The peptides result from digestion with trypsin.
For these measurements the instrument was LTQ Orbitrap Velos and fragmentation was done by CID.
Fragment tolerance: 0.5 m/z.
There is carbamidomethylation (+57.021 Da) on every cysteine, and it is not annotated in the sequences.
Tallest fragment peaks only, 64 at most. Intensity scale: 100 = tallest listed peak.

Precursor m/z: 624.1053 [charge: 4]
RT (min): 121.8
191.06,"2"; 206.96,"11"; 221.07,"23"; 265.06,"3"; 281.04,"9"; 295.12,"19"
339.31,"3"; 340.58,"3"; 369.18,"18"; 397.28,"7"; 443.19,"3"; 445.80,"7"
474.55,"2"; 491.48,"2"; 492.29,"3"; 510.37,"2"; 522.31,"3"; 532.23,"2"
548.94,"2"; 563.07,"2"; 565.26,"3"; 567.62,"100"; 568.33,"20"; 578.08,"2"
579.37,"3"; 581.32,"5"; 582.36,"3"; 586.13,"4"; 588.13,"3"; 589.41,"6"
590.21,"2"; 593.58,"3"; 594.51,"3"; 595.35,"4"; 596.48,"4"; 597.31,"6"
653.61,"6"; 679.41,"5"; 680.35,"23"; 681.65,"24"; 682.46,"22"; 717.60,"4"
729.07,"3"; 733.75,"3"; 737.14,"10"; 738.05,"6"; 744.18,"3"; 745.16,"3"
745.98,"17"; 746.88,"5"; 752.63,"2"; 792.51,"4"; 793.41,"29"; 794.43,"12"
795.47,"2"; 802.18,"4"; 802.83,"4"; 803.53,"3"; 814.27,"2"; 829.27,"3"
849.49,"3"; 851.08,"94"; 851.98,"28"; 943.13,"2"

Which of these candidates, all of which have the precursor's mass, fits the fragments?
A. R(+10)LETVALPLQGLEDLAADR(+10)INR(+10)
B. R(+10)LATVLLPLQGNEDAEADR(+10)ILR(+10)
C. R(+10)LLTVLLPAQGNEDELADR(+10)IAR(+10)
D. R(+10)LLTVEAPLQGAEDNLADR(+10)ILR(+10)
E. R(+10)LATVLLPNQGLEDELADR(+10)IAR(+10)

A = R(+10)LETVALPLQGLEDLAADR(+10)INR(+10).

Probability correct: 99%
Annotated peaks: y3++ (206.96) | y12++ (681.65) | y13++ (745.98) | y15++ (851.08) | y15+++ (567.62) | y17++ (943.13) | b4+ (510.37) | b6+ (680.35) | b7+ (793.41) | y13-H2O++ (737.14) | b7+ 13C (794.43)